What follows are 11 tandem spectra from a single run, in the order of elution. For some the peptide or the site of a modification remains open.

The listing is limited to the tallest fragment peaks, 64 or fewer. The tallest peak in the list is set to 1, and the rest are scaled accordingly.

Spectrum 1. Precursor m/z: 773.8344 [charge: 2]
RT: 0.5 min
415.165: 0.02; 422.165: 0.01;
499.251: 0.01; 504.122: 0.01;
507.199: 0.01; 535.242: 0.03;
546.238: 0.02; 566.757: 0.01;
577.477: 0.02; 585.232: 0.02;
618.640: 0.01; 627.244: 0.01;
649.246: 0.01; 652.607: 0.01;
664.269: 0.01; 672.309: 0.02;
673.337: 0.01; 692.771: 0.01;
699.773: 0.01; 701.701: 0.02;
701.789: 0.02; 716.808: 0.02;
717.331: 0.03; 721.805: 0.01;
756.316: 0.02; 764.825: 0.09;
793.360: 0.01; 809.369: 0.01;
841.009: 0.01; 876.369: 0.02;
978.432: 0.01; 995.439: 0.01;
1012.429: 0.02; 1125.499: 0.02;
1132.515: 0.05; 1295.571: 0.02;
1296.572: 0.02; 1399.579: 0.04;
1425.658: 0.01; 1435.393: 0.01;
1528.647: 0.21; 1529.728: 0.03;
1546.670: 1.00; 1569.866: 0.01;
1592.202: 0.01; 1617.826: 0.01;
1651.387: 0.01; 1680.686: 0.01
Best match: NHYHWHHLC[+57.0215]DK
Certainty: confident, 99%
Lower-ranked matches: none
Explained intensity: 66% | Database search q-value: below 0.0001 | Measured neutral mass: 1545.654 Da
Peak assignments:
  1546.67 p
  764.83 p-H2O^2
  1132.52 y8
  535.24 y4
  415.17 b3
  1296.57 y9 13C
  1012.43 b7
  716.81 y10^2
  672.31 y5
  1295.57 y9
  1125.50 b8
  422.17 y3
  978.43 y7-NH3
  809.37 y6
  566.76 y8^2
  995.44 y7

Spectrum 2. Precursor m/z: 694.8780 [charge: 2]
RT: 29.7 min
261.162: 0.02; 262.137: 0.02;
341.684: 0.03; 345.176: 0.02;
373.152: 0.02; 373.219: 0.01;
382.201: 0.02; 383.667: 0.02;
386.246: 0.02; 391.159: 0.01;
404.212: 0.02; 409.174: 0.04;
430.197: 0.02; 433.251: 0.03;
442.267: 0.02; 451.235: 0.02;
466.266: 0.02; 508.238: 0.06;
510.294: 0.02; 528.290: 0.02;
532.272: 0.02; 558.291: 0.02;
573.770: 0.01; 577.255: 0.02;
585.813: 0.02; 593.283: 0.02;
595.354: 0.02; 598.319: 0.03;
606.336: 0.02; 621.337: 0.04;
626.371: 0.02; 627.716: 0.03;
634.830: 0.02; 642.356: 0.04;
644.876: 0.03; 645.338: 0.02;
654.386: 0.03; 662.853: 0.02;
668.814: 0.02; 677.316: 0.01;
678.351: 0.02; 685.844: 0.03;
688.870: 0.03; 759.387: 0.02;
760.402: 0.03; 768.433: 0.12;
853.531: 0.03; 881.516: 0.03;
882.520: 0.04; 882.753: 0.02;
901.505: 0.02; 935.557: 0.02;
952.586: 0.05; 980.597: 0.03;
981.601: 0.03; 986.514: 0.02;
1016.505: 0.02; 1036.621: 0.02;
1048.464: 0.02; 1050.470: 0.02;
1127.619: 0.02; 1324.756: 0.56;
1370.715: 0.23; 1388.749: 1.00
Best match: IREQLQIVM[+15.9949]DK
Certainty: fairly confident, 90%
Lower-ranked matches: none
Explained intensity: 45% | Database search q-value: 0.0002 | Measured neutral mass: 1387.741 Da
Peak assignments:
  1388.75 p
  768.43 b6
  508.24 y4
  952.59 a8
  621.34 y5
  409.17 y3
  881.52 b7
  980.60 b8
  981.60 b8 13C
  345.18 y3-CH4SO
  382.20 b3-NH3
  1127.62 b9
  262.14 y2
  391.16 y3-H2O

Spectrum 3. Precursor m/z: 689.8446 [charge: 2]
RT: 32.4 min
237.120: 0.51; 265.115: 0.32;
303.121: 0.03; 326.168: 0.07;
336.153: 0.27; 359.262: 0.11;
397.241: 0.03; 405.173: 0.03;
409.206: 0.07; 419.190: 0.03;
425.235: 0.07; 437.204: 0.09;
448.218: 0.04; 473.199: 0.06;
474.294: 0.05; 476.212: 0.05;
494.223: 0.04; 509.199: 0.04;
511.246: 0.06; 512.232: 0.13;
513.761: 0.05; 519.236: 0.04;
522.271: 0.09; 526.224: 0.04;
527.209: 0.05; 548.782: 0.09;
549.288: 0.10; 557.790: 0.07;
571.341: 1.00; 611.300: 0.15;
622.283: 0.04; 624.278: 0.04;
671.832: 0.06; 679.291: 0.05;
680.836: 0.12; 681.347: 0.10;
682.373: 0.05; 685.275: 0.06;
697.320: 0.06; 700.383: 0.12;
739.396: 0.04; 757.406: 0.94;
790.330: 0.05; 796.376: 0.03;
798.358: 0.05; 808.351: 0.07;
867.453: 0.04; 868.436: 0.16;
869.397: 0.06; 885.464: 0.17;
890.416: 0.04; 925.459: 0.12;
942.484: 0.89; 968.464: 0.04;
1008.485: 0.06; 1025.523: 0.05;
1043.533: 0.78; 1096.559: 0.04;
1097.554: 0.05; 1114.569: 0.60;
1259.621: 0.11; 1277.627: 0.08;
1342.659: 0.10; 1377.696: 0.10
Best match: TYETGQGAPDLVK
Certainty: fairly confident, 90%
Lower-ranked matches: none
Explained intensity: 39% | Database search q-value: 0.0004 | Measured neutral mass: 1377.675 Da
Peak assignments:
  571.34 y5
  1114.57 y11
  237.12 a2
  265.12 b2
  680.84 p-H2O^2
  1259.62 y12-H2O
  359.26 y3
  549.29 y11-H2O^2 13C
  548.78 y11-H2O^2
  1277.63 y12
  326.17 int(PDL)
  425.24 int(PDLV)
  557.79 y11^2
  808.35 b8
  790.33 b8-H2O
  1097.55 y11-NH3
  682.37 y7-NH3
  474.29 y4
  867.45 y9-NH3
  1096.56 y11-H2O

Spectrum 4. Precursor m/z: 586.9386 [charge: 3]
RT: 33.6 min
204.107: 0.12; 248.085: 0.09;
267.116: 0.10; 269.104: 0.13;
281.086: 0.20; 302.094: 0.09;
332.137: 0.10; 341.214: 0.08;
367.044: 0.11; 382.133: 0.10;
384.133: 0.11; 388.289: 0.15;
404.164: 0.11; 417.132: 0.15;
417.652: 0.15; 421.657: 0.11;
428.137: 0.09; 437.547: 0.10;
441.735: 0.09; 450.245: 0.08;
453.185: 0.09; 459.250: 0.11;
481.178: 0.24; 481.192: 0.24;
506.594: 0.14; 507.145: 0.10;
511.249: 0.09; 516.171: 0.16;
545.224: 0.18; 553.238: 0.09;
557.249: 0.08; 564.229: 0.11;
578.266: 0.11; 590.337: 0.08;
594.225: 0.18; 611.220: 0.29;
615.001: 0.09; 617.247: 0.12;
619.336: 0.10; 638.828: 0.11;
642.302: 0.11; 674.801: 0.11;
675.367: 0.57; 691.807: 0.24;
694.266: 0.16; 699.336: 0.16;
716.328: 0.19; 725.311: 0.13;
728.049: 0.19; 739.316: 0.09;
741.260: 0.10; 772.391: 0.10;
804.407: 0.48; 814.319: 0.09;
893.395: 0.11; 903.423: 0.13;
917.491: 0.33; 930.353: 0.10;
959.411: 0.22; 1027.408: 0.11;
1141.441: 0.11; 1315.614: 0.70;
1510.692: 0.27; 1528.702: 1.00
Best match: TEPDHMMLEGDDKLK
Certainty: fairly confident, 90%
Lower-ranked matches: none
Explained intensity: 35% | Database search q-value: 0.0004 | Measured neutral mass: 1757.794 Da
Peak assignments:
  1528.70 y13
  675.37 y6
  804.41 y7
  917.49 y8
  1510.69 y13-H2O
  716.33 y12^2
  388.29 y3
  725.31 int(PDHMML)
  459.25 y8^2
  421.66 b7^2
  1141.44 b10
  384.13 int(DHM)
  302.09 int(EGD)
  450.25 y8-H2O^2

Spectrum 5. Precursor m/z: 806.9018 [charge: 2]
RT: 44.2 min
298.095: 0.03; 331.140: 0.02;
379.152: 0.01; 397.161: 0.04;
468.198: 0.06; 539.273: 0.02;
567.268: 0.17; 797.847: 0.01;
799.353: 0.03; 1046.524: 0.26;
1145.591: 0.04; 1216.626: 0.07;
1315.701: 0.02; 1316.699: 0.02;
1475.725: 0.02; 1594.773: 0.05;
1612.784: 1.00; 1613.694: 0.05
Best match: HC[+57.0215]VAVPTC[+57.0215]SAELLR
Certainty: fairly confident, 90%
Lower-ranked matches: none
Explained intensity: 92% | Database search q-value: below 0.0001 | Measured neutral mass: 1611.789 Da
Peak assignments:
  1612.78 p
  1046.52 y9
  567.27 b5
  1216.63 y11
  468.20 b4
  1145.59 y10
  397.16 b3
  298.10 b2
  1316.70 y12 13C
  539.27 a5
  1475.73 y13
  331.14 int(C[+57.0215]VA)
  1315.70 y12
  379.15 b3-H2O

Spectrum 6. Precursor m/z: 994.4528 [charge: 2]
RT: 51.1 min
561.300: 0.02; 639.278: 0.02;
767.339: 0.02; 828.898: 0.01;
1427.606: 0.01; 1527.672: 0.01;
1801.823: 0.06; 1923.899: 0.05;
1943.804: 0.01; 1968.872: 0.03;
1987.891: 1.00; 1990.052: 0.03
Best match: ADFKVDEDTTVQVDM[+15.9949]MK
Certainty: tentative, 45%
Lower-ranked matches: ADFKVDEDTTVQVDMM[+15.9949]K [tentative, 40%]
The peaks do not settle the modification site.
Measured neutral mass: 1986.891 Da
Peak assignments for the first candidate:
  1987.89 p
  1801.82 y15
  561.30 b5
  767.34 y6
  639.28 y5
  1427.61 y12

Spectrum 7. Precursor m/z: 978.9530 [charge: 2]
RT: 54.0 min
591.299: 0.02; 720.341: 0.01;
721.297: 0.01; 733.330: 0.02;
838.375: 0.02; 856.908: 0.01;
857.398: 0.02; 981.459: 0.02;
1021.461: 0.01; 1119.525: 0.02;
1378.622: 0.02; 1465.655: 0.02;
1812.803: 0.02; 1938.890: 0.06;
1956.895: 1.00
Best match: SGTVFSC[+57.0215]VVYHESIDEK
Certainty: fairly confident, 90%
Lower-ranked matches: none
Explained intensity: 91% | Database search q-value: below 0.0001 | Measured neutral mass: 1955.891 Da
Peak assignments:
  1956.90 p
  838.38 b8
  1119.53 y9
  1465.66 y12
  591.30 y5
  733.33 y12^2
  857.40 y7
  1378.62 y11
  721.30 b7-H2O
  720.34 y6

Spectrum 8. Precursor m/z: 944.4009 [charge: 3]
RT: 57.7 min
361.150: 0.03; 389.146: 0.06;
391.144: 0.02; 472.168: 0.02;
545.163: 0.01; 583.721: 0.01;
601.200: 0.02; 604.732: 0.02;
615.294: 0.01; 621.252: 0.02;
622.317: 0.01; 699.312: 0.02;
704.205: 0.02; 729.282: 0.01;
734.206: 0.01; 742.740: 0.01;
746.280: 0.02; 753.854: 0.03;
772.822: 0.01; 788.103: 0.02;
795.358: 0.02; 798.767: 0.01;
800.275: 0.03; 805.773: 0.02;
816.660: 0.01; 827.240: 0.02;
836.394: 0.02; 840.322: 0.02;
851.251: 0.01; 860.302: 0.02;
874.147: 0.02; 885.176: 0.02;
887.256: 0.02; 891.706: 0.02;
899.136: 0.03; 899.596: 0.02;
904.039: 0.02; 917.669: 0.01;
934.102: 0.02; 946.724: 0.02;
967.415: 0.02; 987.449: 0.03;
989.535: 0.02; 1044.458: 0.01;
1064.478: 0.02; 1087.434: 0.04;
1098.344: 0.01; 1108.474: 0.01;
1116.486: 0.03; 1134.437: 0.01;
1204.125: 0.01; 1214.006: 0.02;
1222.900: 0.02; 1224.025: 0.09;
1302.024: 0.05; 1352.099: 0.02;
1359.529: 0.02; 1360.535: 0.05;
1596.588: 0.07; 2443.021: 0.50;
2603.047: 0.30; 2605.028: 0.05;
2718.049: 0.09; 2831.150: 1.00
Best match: IDC[+57.0215]PDGSDEVSC[+57.0215]VDAC[+57.0215]SKPGDFLC[+57.0215]K
Certainty: fairly confident, 90%
Lower-ranked matches: none
Explained intensity: 65% | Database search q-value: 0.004 | Measured neutral mass: 2830.181 Da
Peak assignments:
  2831.15 p
  2443.02 y22
  2603.05 y23
  2718.05 y24
  389.15 b3
  1302.02 y23^2
  361.15 a3
  836.39 y7
  860.30 b8
  699.31 y12^2
  472.17 int(PDGSD)
  1359.53 y24^2

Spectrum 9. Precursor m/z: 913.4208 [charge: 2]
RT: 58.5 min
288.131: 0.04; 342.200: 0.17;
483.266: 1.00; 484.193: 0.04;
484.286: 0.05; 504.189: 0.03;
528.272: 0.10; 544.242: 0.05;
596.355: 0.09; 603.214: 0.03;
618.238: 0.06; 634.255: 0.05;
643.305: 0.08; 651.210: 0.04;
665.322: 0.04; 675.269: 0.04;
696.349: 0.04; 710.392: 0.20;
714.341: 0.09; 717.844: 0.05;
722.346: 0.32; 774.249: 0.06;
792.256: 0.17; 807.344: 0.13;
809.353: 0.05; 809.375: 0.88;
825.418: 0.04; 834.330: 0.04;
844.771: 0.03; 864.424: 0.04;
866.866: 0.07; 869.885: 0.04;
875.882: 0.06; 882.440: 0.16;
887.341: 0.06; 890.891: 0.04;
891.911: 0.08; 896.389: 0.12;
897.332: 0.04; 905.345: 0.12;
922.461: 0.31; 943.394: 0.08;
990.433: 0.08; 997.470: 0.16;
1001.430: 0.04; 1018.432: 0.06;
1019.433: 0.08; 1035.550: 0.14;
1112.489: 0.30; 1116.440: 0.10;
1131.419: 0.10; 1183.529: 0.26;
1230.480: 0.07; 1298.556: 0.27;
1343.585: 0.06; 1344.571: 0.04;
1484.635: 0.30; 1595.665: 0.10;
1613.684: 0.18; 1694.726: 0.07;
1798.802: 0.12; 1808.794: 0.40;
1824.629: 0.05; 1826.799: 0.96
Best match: VIEWDADDGDNIPNPR
Certainty: confident, 99%
Lower-ranked matches: none
Explained intensity: 44% | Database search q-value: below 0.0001 | Measured neutral mass: 1824.827 Da
Peak assignments:
  483.27 y4
  1112.49 y10
  1484.64 y13
  1298.56 y12
  1183.53 y11
  710.39 y6
  1613.68 y14
  342.20 b3
  997.47 y9
  882.44 y8
  807.34 y14^2
  1595.67 y14-H2O
  528.27 b4
  1116.44 b10
  714.34 b6
  596.36 y5
  643.31 b5
  1230.48 b11
  1343.59 b12
  544.24 int(IEWD)
  825.42 y7
  864.42 y8-H2O
  1001.43 b9

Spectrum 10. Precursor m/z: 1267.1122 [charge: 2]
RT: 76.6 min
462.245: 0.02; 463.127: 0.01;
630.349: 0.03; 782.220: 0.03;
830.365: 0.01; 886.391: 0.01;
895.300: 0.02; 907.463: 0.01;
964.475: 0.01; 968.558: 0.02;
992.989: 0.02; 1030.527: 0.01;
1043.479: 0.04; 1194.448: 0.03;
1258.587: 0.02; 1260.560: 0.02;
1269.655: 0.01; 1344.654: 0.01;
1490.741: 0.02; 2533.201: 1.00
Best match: GIGWEASEGGVPM[+15.9949]TQSQNLITWR
Certainty: tentative, 60%
Lower-ranked matches: none
Measured neutral mass: 2532.210 Da
Peak assignments:
  2533.20 p
  1043.48 b11
  462.25 y3
  1258.59 p-NH3^2
  1490.74 y12
  830.37 b8

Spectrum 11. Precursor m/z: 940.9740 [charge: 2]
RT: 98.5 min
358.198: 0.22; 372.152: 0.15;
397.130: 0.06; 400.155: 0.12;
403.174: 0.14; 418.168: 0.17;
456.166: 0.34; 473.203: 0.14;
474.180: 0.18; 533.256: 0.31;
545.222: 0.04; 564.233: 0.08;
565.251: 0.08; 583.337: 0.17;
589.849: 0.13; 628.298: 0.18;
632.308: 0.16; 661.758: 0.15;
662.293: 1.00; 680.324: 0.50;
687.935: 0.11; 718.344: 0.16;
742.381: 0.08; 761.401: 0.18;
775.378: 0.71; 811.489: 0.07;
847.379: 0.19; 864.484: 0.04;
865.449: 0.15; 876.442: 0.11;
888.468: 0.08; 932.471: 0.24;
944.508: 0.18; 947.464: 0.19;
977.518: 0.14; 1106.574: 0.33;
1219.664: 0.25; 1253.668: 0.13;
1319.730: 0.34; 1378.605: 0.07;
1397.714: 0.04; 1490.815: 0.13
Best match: [+42.0106]-SSSSTAVLLEAIDFAAEK
Certainty: fairly confident, 90%
Lower-ranked matches: none
Explained intensity: 43% | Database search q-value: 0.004 | Measured neutral mass: 1879.933 Da
Peak assignments:
  662.29 b7
  775.38 b8
  680.32 y6
  1106.57 y10
  1219.66 y11
  932.47 p-NH3^2
  474.18 b5-H2O
  1490.82 y14
  876.44 y17^2
  888.47 b9
  545.22 b6-H2O

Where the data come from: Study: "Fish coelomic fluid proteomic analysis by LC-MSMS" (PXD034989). Proteins were subjected to digestion with trypsin. The spectra were recorded on timsTOF Pro.